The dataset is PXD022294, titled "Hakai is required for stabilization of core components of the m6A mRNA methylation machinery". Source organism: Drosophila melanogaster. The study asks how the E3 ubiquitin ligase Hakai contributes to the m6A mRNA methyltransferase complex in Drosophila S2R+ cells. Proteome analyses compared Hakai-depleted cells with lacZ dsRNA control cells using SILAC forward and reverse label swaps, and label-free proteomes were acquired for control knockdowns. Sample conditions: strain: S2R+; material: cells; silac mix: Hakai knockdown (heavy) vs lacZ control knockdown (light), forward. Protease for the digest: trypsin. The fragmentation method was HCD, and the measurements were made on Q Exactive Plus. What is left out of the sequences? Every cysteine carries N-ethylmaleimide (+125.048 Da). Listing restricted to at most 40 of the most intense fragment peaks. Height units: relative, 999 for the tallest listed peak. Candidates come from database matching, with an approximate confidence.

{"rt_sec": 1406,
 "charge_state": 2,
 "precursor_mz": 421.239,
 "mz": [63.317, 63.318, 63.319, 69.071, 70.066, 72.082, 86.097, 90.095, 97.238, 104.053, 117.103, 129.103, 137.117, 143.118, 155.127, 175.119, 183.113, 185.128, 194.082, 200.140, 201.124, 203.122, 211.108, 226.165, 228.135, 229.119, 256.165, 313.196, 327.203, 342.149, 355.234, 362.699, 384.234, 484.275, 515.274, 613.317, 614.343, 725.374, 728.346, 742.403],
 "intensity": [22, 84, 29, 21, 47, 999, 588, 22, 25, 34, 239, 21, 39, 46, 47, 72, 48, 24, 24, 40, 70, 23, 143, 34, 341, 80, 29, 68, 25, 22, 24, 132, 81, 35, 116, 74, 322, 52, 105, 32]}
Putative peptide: VQVMASAK(+8)
Probability: 0.99
Monoisotopic mass: 840.4619 Da | Intensity explained: 59% | Bond coverage: 7 of 7 | Precursor neutral mass: 840.463 Da | Order taken from the database: none
Ion assignments: [(72.082, "imm. V"), (104.053, "imm. M"), (137.117, "y1-H2O"), (155.127, "y1"), (200.140, "a2"), (211.108, "b2-NH3"), (226.165, "y2"), (228.135, "b2"), (313.196, "y3"), (327.203, "b3"), (362.699, "y7-H2O^2+"), (384.234, "y4"), (515.274, "y5"), (614.343, "y6"), (725.374, "y7-NH3"), (742.403, "y7")]